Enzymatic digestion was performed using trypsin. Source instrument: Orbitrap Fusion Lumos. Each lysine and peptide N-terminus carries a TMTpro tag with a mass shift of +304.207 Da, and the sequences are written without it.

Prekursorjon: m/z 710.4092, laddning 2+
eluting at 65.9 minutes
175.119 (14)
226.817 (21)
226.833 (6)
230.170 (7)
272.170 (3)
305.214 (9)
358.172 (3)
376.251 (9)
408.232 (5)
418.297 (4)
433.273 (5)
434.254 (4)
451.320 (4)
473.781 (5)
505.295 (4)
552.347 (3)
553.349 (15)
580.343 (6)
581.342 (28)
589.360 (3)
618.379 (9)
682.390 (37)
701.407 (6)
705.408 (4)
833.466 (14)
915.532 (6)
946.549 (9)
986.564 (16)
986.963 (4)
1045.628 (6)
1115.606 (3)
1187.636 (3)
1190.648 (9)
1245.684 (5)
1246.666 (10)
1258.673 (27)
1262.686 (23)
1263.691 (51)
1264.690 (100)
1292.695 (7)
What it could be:
  EALSQLVAER - 99%
Mods: only the fixed ones
Molecular formula: C55[13C]7H107N15[15N]2O20
Monoisotopic mass: 1418.8054 Da
Share of listed intensity explained: 21%
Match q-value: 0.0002
Precursor neutral mass: 1418.804 Da
Assignments: [(175.119, "y1+"), (305.214, "intact tag"), (358.172, "y3-NH3+"), (434.254, "b1+"), (505.295, "b2+"), (618.379, "b3+"), (701.407, "prec-H2O++"), (705.408, "b4+"), (833.466, "b5+"), (915.532, "y8+"), (946.549, "b6+"), (986.564, "y9+"), (1045.628, "b7+"), (1245.684, "b9+")]